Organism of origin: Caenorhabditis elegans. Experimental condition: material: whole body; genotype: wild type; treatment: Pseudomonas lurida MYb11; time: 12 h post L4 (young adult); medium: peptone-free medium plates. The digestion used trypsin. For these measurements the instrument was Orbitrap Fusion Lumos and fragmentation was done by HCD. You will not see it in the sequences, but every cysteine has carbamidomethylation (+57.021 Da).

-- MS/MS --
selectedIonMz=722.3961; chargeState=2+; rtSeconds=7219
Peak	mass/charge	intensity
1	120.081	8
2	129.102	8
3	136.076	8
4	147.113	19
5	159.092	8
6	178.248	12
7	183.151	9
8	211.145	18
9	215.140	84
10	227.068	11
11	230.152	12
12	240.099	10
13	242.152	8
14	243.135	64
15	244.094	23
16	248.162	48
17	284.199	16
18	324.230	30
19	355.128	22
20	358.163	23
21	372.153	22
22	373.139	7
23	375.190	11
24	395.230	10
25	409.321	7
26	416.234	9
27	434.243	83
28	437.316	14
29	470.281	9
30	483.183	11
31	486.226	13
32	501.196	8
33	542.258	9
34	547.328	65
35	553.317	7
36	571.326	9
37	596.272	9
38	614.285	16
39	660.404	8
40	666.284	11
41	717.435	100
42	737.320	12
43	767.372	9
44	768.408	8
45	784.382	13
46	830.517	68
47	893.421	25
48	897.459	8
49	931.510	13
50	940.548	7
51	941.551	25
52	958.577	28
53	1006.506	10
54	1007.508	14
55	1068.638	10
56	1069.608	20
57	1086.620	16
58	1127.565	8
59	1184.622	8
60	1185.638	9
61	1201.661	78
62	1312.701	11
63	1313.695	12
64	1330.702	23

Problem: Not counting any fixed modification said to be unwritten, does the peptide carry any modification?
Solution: Modifications to report: none.

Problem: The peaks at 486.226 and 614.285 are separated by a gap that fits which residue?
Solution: Delta = 128.059; match: glutamine (Q) (residue mass 128.059).

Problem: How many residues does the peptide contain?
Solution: The peptide is 12 residues long.

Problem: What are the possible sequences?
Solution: IEDQQLGIIWTK
Match probability: 0.99

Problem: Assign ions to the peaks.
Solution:
  129.102 y1-18
  147.113 y1
  159.092 immonium W
  215.140 a2
  230.152 y2-18
  242.152 internal QL
  243.135 b2
  244.094 internal DQ
  248.162 y2
  284.199 internal LGI
  355.128 internal EDQ-18
  358.163 b3
  372.153 internal DQQ
  373.139 internal EDQ
  416.234 y3-18
  434.243 y3
  470.281 internal GIIW
  486.226 b4
  501.196 internal EDQQ
  547.328 y4
  596.272 b5-18
  614.285 b5
  660.404 y5
  717.435 y6
  767.372 b7-17
  784.382 b7
  830.517 y7
  897.459 b8
  940.548 y8-18
  941.551 y8-17
  958.577 y8
  1068.638 y9-18
  1069.608 y9-17
  1086.620 y9
  1184.622 y10-17
  1201.661 y10
  1312.701 y11-18
  1313.695 y11-17
  1330.702 y11

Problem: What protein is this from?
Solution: Actin-interacting protein 1 (unc-78, Q11176), residues 283 to 294.

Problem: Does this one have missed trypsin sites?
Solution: Missed cleavages: none.